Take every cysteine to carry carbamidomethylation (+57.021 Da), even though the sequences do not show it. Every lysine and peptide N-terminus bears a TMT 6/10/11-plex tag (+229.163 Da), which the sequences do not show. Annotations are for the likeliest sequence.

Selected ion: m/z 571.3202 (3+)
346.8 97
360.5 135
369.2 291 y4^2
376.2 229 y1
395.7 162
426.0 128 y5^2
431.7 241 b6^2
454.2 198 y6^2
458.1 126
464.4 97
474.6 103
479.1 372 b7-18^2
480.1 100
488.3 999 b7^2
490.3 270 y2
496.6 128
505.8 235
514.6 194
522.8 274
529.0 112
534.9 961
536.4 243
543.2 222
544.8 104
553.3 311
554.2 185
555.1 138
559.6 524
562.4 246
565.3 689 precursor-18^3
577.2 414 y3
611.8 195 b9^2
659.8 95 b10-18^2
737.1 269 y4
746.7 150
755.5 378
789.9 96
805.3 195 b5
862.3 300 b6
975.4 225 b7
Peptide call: SVFEIGLCSNK
Reliability: confident
Modified residues: only the fixed ones
Calculated monoisotopic mass: 1710.9380 Da
Precursor mass error: +0.4 ppm
Backbone bonds with an ion: 6 of 10
Species: Mus musculus

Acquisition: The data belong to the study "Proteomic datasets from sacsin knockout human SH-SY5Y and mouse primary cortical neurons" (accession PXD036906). Species: Mus musculus. Proteolysis: trypsin. The fragments were produced by CID. MS2 resolution: low (0.5 m/z tolerance).